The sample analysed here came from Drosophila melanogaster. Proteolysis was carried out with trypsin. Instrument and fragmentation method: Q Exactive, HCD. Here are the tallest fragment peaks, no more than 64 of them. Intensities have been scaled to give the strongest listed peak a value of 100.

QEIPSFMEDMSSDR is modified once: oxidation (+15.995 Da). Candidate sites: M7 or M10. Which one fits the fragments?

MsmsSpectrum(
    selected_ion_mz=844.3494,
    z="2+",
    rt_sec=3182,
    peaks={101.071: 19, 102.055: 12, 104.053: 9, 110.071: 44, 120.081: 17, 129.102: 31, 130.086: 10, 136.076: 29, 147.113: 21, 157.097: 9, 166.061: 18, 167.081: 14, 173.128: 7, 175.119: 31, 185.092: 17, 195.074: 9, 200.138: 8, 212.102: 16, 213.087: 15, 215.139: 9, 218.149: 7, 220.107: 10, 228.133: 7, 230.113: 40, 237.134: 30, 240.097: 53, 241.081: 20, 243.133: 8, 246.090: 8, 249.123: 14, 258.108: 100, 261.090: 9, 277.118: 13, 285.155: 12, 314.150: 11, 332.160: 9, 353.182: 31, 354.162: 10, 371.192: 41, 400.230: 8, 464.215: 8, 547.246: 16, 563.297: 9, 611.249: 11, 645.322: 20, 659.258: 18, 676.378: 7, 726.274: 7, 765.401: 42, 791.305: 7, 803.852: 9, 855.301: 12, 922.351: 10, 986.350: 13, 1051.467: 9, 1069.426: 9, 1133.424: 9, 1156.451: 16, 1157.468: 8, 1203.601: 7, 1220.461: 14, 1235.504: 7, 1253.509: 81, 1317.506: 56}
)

When tested against y5 at 611.249 and y6 at 726.274, the placement at M10 holds and the placement at M7 does not. QEIPSFMEDM[Oxidation]SSDR, modified at M10.

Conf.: very high
Peak identities: y1 (175.119); y4 (464.215); y5 (611.249); y6 (726.274); y8 (986.350); y9 (1133.424); y10 (1220.461); y11 (1317.506); y11^2+ (659.258); b2 (258.108); b3 (371.192); y5-64 (547.246); y8-64 (922.351); y9-64 (1069.426); y10-64 (1156.451); y11-64 (1253.509); b2-18 (240.097); b2-17 (241.081); b3-18 (353.182); b3-17 (354.162); a1 (101.071); a2 (230.113); int PS-28 (157.097); int PS-18 (167.081); int PS (185.092); int EI-28 (215.139); int EI (243.133); int ME (261.090); int PSF-18 (314.150); int PSF (332.160); imm. E (102.055); imm. M (104.053); imm. F (120.081)